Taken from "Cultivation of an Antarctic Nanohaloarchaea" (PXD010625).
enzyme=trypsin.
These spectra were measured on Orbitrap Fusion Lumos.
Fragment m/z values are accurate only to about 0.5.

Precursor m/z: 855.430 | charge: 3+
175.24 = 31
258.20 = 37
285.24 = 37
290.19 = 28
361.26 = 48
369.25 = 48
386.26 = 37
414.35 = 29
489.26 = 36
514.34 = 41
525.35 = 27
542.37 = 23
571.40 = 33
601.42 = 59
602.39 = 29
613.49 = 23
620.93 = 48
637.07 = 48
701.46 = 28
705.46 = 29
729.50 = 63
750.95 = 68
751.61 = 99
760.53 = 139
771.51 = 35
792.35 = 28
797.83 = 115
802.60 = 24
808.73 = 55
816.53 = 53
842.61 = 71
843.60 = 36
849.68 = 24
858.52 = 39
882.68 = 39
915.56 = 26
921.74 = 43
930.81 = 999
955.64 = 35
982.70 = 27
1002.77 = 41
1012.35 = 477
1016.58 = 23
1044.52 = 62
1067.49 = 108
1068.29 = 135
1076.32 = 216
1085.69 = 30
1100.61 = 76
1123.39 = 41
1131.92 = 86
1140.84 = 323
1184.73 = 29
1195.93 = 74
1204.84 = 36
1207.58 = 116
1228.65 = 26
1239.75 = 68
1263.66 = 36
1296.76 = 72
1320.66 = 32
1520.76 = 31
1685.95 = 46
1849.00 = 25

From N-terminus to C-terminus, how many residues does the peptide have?
22 amino acid residues.

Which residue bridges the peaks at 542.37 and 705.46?
The two peaks differ by 163.09; this matches tyrosine (Y), residue mass 163.06.

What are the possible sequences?
* GVQEQYPFDVEAVRADFPILDR	high, 99%

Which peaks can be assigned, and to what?
y1 at 175.24; y2 at 290.19; y5 at 613.49; y6 at 760.53; y10++ at 601.42; y11++ at 637.07; y12++ at 701.46; y13++ at 750.95; y14++ at 808.73; y16++ at 930.81; y17++ at 1012.35; y18++ at 1076.32; y19++ at 1140.84; y20++ at 1204.84; b3 at 285.24; b4 at 414.35; b5 at 542.37; b6 at 705.46; y7-NH3 at 858.52; y10-NH3 at 1184.73; y20-H2O+++ or y20-NH3+++ at 797.83; y18-NH3++ or y18-H2O++ at 1067.49; y19-H2O++ or y19-NH3++ at 1131.92; prec-H2O+++ at 849.68